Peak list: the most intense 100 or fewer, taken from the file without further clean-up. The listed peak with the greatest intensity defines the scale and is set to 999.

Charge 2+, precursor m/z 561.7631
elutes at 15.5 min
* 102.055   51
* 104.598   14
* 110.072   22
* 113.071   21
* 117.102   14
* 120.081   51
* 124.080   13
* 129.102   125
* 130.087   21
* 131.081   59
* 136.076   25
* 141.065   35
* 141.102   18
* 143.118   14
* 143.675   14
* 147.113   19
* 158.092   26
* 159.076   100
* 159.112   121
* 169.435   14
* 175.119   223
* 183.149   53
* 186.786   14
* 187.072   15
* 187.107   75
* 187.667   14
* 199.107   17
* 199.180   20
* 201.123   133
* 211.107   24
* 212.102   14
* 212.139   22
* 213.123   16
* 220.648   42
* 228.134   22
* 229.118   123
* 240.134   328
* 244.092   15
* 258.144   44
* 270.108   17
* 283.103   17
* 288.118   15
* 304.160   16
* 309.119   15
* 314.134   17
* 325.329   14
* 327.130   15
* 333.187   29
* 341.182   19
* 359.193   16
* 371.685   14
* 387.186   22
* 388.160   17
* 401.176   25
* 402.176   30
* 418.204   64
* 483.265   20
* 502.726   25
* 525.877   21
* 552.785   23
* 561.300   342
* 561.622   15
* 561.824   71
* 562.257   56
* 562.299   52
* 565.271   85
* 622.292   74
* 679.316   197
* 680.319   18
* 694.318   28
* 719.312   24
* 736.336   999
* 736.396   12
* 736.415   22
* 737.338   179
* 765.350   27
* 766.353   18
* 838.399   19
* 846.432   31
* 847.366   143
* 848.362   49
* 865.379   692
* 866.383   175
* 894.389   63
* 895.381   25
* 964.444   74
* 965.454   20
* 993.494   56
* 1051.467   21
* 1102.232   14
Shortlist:
1. ASVEGGGFNER (prob. 99%)
Modifications: none; Molecular formula: C46H71N15O18; Calculated monoisotopic mass: 1121.5102 Da; Precursor mass error: +1.3 ppm; Backbone bonds with an ion: 9 of 10; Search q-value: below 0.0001; Observed mass: 1121.512 Da
Peak labels:
102.055: imm E
120.081: imm F
131.081: a2
141.065: b2-18
158.092: y1-17
159.076: b2
159.112: int. SV-28
175.119: y1
187.072: int. EG
187.107: int. SV
201.123: int. VE-28
211.107: int. VE-18
229.118: int. VE
240.134: b3-18
244.092: int. NE
258.144: b3
304.160: y2
359.193: a4
387.186: b4
401.176: y3-17
418.204: y3
565.271: y4
622.292: y5
679.316: y6
680.319: y6 isotope
719.312: y7-17
736.336: y7
737.338: y7 isotope
847.366: y8-18
865.379: y8
866.383: y8 isotope
964.444: y9
965.454: y9 isotope

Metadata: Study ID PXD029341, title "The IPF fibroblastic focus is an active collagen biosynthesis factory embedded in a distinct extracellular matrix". organism=Homo sapiens. Sample conditions: material: lung tissue, laser capture microdissected; clinical group: non-fibrotic control. Proteins were subjected to digestion with trypsin. Instrument: Q Exactive HF (fragmentation by HCD).